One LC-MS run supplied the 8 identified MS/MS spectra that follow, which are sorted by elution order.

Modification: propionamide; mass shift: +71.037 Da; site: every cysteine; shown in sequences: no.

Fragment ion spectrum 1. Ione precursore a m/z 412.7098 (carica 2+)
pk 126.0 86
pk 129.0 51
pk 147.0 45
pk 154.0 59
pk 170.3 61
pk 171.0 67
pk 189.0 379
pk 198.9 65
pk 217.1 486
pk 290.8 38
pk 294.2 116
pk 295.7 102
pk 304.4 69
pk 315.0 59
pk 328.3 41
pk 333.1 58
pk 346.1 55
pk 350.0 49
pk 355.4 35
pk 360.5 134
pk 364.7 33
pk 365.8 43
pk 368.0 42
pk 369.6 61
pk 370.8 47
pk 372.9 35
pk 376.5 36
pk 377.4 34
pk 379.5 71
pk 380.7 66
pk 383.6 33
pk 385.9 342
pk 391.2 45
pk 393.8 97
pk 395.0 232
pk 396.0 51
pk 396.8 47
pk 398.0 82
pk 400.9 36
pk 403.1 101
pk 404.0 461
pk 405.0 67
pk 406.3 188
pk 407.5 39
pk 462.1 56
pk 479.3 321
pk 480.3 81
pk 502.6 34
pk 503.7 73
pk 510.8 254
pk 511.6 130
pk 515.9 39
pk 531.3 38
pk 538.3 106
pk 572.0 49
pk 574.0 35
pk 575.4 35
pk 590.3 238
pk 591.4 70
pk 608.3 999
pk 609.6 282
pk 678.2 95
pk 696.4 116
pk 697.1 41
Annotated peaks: [(147.0, "y_1"), (294.2, "y_2"), (479.3, "y_4"), (608.3, "y_5"), (217.1, "b_2"), (346.1, "b_3"), (403.1, "b_4"), (531.3, "b_5"), (678.2, "b_6"), (590.3, "y_5-18"), (295.7, "y_5-18^2"), (189.0, "a_2"), (404.0, "precursor-18^2"), (480.3, "y_4 iso1")]
Possible peptides:
  SEEGKFK | 99%
Monoisotopic mass: 823.4076 Da

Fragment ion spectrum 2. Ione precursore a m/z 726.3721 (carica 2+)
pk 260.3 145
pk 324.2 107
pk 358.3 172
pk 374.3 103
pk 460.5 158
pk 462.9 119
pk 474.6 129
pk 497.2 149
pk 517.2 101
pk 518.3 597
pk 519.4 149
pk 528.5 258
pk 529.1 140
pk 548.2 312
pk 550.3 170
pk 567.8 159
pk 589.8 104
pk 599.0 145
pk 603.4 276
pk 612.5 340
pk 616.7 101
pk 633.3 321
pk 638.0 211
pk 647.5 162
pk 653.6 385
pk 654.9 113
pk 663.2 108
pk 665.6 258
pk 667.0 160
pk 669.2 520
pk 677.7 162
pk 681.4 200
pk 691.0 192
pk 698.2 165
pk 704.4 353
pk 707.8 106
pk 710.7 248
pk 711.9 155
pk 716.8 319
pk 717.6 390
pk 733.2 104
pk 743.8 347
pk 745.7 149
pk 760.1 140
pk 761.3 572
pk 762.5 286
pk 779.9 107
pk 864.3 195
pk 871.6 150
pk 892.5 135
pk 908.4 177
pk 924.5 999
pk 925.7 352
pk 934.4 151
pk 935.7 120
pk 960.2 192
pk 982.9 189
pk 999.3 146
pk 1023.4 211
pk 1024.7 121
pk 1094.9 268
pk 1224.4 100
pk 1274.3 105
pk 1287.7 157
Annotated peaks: [(260.3, "y_2"), (374.3, "y_3"), (518.3, "y_5"), (633.3, "y_6"), (761.3, "y_7"), (924.5, "y_8"), (462.9, "y_8^2"), (1023.4, "y_9"), (548.2, "y_10^2"), (612.5, "y_11^2"), (669.2, "y_12^2"), (358.3, "b_3"), (528.5, "b_5"), (934.4, "b_8"), (1287.7, "b_12-18"), (717.6, "precursor-18^2"), (519.4, "y_5 iso1"), (925.7, "y_8 iso1")]
Possible peptides:
  DLEAVYKDGSNLK | 99%
Monoisotopic mass: 1450.7304 Da

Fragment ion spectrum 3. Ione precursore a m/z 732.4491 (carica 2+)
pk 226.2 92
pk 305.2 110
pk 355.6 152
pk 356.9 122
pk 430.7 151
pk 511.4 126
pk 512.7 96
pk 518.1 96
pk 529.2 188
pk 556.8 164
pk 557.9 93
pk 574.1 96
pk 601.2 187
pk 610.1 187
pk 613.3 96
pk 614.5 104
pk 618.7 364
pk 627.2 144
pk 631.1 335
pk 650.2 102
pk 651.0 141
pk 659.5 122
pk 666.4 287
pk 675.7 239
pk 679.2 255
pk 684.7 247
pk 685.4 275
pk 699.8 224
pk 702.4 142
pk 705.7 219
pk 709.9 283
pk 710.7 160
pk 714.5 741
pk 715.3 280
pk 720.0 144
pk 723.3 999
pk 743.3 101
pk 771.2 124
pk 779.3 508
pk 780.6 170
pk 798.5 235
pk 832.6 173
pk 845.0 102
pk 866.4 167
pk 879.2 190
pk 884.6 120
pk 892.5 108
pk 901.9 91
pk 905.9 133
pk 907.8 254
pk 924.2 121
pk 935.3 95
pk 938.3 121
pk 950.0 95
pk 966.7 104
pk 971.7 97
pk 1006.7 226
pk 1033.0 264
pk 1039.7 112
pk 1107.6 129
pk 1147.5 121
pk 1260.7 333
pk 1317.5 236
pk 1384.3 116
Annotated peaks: [(529.2, "y_5"), (666.4, "y_6"), (779.3, "y_7"), (892.5, "y_8"), (1006.7, "y_9"), (1107.6, "y_10"), (618.7, "y_11^2"), (685.4, "b_6"), (798.5, "b_7"), (935.3, "b_8"), (1147.5, "b_10"), (1260.7, "b_11"), (631.1, "b_11^2"), (723.3, "precursor-18^2")]
Possible peptides:
  LDKTNIIHVIIGK | 99%
Monoisotopic mass: 1462.8871 Da

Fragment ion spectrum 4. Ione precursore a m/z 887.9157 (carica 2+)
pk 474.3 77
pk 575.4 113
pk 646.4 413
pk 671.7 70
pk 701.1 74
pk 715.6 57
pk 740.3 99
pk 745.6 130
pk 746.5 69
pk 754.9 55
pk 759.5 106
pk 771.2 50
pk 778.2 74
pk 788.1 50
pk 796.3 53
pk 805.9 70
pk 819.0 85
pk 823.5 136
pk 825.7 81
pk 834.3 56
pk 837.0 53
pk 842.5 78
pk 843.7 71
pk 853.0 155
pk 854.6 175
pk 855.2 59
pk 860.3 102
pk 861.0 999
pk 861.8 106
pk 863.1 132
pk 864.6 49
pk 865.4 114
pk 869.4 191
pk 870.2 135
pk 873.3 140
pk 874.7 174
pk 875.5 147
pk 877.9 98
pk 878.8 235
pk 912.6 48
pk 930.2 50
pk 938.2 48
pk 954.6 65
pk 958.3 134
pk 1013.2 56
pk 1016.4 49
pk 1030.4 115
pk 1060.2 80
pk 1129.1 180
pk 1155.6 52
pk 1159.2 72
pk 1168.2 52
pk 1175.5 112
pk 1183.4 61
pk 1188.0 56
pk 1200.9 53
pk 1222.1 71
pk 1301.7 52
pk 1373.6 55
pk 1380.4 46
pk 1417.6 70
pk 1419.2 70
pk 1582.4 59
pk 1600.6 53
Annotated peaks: [(474.3, "y_4"), (575.4, "y_5"), (646.4, "y_6"), (745.6, "y_7"), (874.7, "y_8"), (1175.5, "y_10"), (1030.4, "b_9"), (1301.7, "b_12"), (1600.6, "b_15"), (1183.4, "b_11-17"), (878.8, "precursor-18^2"), (746.5, "y_7 iso1")]
Possible peptides:
  AIGNDEDWEVATDALR | 99%
Monoisotopic mass: 1773.8170 Da

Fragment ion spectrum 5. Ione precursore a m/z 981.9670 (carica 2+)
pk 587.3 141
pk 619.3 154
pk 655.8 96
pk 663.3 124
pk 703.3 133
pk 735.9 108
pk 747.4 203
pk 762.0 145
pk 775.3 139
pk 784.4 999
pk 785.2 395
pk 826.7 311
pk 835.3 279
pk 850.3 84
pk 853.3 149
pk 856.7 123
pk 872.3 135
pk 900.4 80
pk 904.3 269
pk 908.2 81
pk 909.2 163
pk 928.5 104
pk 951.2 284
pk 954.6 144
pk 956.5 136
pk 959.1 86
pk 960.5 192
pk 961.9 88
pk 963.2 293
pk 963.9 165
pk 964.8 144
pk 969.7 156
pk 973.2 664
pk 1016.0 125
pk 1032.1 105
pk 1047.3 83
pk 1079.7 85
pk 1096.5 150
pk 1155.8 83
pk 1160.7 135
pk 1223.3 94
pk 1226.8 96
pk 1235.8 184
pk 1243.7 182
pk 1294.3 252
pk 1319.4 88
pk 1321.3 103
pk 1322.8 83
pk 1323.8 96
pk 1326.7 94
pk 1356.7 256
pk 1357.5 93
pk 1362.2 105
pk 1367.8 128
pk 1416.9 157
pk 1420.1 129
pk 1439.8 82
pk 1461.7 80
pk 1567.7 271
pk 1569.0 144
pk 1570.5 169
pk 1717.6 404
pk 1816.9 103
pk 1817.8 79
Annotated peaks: [(747.4, "y_6"), (1096.5, "y_9"), (1243.7, "y_10"), (1356.7, "y_11"), (735.9, "y_13^2"), (1567.7, "y_14"), (784.4, "y_14^2"), (1717.6, "b_15"), (1816.9, "b_16"), (973.2, "precursor-18^2"), (1817.8, "b_16 iso1")]
Possible peptides:
  YMTPGGIFDAYRTDEVK | 99%
Monoisotopic mass: 1961.9193 Da

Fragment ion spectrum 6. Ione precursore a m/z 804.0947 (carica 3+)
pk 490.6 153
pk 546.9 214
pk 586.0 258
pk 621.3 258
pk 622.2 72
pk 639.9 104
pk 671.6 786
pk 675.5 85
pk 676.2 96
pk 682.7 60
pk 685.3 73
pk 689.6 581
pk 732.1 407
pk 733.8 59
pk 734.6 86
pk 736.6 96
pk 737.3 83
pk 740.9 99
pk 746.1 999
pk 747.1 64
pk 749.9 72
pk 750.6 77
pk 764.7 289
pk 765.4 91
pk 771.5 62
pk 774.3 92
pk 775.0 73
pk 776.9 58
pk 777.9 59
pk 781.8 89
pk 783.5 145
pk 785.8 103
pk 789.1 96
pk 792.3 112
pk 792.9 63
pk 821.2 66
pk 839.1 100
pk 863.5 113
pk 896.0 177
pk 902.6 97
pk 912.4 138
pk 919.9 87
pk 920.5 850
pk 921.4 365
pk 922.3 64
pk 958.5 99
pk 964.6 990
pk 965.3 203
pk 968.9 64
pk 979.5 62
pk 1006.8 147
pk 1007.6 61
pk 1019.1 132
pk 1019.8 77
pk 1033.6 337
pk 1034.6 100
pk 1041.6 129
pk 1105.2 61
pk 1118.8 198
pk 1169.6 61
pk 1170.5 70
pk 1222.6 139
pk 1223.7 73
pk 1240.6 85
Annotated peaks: [(863.5, "y_7"), (920.5, "y_8"), (1033.6, "y_9"), (586.0, "y_10^2"), (685.3, "y_12^2"), (749.9, "y_13^2"), (1006.8, "y_17^2"), (671.6, "y_17^3"), (783.5, "b_7"), (912.4, "b_8"), (1041.6, "b_9"), (1169.6, "b_10"), (1240.6, "b_11"), (689.6, "b_12^2"), (746.1, "b_13^2"), (774.3, "b_14^2"), (839.1, "b_15^2"), (1118.8, "b_20^2"), (1222.6, "b_11-18"), (621.3, "y_5 or y_11^2"), (765.4, "b_7-18 or b_14-18^2"), (921.4, "y_8 iso1"), (1034.6, "y_9 iso1"), (1223.7, "b_11-18 iso1")]
Possible peptides:
  VLADIRDEEKAHIGELTTLMR | 99%
Monoisotopic mass: 2409.2686 Da

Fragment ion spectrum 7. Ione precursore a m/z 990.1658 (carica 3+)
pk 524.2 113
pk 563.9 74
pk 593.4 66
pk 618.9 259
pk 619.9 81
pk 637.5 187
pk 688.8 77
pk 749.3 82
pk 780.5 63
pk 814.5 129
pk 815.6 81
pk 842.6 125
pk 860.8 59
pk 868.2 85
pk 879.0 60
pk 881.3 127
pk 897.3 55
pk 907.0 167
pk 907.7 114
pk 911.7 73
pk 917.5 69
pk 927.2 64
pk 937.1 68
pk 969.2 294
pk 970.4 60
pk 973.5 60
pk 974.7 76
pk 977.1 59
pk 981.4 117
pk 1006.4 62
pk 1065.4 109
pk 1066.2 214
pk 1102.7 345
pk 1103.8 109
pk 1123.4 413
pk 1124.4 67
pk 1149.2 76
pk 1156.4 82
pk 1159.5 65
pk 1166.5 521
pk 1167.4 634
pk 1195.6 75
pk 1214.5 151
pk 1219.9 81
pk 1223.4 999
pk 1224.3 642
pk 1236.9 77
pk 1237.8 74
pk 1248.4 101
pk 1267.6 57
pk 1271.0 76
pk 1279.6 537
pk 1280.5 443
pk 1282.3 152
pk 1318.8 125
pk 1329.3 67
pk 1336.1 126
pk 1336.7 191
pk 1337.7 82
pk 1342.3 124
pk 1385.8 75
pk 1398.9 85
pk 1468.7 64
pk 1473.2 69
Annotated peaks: [(618.9, "y_10^2"), (814.5, "y_13^2"), (907.0, "y_15^2"), (1065.4, "y_18^2"), (1123.4, "y_19^2"), (1166.5, "y_20^2"), (1223.4, "y_21^2"), (1279.6, "y_22^2"), (1336.1, "y_23^2"), (1385.8, "y_24^2"), (524.2, "b_5"), (637.5, "b_6"), (1156.4, "b_11"), (1102.7, "b_20^2"), (1195.6, "b_12-18"), (749.3, "y_19^3 or y_12^2")]
Possible peptides:
  TPVIILSDGM[Oxidation]IGQMMEPVEFNYRPSK | 90%
Monoisotopic mass: 2967.4544 Da

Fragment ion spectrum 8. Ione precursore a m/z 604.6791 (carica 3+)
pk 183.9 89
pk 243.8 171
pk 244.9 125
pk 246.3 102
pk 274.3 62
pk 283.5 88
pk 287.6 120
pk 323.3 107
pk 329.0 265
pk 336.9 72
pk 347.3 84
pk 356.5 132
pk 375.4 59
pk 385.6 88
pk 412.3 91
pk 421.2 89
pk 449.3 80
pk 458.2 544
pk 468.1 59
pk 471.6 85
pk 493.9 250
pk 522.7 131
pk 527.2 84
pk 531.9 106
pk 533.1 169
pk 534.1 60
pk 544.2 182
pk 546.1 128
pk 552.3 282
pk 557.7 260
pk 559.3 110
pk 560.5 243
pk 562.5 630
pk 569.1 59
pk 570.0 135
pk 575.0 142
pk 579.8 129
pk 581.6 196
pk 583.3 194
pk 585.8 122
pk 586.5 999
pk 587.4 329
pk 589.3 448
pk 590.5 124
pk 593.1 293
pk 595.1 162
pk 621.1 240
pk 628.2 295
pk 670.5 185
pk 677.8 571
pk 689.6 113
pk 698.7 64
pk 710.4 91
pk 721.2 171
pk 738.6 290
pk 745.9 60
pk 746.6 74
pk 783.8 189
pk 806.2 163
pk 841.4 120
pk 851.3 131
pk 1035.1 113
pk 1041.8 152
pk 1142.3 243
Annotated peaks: [(329.0, "y_3"), (458.2, "y_4"), (670.5, "y_6"), (746.6, "b_7"), (522.7, "b_10^2"), (628.2, "b_12^2"), (677.8, "b_13^2")]
Possible peptides:
  AGELYVLPLSVLVEPGR | 90%
Monoisotopic mass: 1811.0193 Da

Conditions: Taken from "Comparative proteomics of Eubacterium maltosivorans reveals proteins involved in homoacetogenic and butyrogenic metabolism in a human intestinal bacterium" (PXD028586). Sample: Eubacterium maltosivorans. Recorded for this sample: material: cells; time: late exponential phase. Proteolytic enzyme: trypsin. Precursors were fragmented using CID; instrument: LTQ Orbitrap. Fragment masses are of low resolution, good to about 0.5 m/z.